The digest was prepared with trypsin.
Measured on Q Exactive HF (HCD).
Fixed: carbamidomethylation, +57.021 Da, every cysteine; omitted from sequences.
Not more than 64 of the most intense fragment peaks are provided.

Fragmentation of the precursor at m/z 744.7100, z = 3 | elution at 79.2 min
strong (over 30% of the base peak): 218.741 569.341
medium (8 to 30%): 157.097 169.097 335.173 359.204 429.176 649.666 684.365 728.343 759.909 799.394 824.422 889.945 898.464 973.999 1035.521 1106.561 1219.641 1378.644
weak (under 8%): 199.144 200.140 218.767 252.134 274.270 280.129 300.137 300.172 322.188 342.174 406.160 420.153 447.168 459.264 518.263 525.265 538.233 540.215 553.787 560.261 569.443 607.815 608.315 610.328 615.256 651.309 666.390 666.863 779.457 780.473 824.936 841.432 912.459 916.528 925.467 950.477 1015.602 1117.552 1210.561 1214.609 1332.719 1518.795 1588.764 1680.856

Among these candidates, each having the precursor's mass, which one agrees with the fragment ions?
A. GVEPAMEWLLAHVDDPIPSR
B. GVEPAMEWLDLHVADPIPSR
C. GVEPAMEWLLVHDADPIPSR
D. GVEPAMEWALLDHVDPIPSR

Answer: A
Count of matched b and y ions: 20 for A, 15 for B, 16 for C and 14 for D.

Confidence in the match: almost certain
Peak annotations: 157.097 = b2, 169.097 = internal PA, 300.137 = internal PAM, 300.172 = internal WL, 322.188 = internal LAH, 342.174 = y3-NH3, 359.204 = y3, 447.168 = internal MEW, 518.263 = y9 2+, 553.787 = y10 2+, 569.341 = y5, 610.328 = y11 2+, 615.256 = internal PAMEW, 649.666 = y17 3+, 666.863 = y12 2+, 684.365 = y6, 728.343 = internal PAMEWL, 759.909 = y13 2+, 799.394 = y7, 824.422 = y14 2+, 889.945 = y15 2+, 898.464 = y8, 925.467 = y16 2+, 973.999 = y17 2+, 1035.521 = y9, 1106.561 = y10, 1219.641 = y11, 1332.719 = y12, 1518.795 = y13